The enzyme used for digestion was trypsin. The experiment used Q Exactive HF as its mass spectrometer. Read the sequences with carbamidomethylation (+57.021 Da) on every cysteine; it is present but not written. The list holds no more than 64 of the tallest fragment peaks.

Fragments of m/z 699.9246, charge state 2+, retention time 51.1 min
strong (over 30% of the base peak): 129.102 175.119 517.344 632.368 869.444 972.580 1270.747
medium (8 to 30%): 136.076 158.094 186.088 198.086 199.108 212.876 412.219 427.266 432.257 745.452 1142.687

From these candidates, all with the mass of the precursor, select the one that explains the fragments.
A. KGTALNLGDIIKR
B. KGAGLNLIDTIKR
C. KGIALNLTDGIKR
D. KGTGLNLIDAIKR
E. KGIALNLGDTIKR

The peptide is KGAGLNLIDTIKR (B). Number of matched b and y ions: 2 for A, 8 for B, 2 for C, 2 for D and 4 for E.

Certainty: confident
Ions assigned: 175.119 y1, 517.344 y4, 972.580 y8, 632.368 y5, 1270.747 y12, 745.452 y6, 1142.687 y10, 427.266 b5, 186.088 int(GAG), 158.094 y1-NH3